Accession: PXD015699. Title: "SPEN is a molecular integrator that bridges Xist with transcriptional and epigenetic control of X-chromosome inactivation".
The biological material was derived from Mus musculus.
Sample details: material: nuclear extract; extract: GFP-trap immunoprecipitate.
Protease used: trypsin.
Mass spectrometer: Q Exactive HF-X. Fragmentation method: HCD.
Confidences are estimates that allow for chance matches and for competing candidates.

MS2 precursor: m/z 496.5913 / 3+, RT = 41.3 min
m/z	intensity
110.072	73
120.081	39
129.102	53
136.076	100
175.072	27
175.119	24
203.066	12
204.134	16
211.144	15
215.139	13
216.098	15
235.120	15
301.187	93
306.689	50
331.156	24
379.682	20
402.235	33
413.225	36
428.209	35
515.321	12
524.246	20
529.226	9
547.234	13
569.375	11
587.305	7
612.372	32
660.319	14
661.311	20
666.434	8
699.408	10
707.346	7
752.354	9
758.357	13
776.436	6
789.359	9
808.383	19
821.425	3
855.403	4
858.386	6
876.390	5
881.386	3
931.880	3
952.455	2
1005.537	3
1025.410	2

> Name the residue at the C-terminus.
Lysine, symbol K.

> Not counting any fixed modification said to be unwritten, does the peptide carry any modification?
No, there is none to report.

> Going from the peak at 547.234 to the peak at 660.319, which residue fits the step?
gap=113.085; residue=leucine or isoleucine (L/I); residue mass=113.084

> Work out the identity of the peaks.
| m/z | ion |
|---|---|
| 204.134 | y_2 +GK |
| 301.187 | y_3 +P |
| 402.235 | y_4 +T |
| 515.321 | y_5 +L |
| 612.372 | y_6 +P |
| 306.689 | y_6²⁺ |
| 699.408 | y_7 +S |
| 203.066 | b_2 +DS |
| 547.234 | b_5 +SKE |
| 660.319 | b_6 +L |
| 789.359 | b_7 +E |
| 876.390 | b_8 +S |
| 129.102 | y_1-H2O |
| 529.226 | b_5-H2O |
| 858.386 | b_8-H2O |
| 175.072 | a_2 |

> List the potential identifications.
* DSSKELESPLTPGK | 99%

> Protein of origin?
Zinc finger protein 609 (Znf609, Q8BZ47), residues 735 to 748; the same sequence is also encoded elsewhere (other genes: 1).

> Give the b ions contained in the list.
b2, b5, b6, b7 and b8.

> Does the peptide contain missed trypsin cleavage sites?
1 altogether: after K4.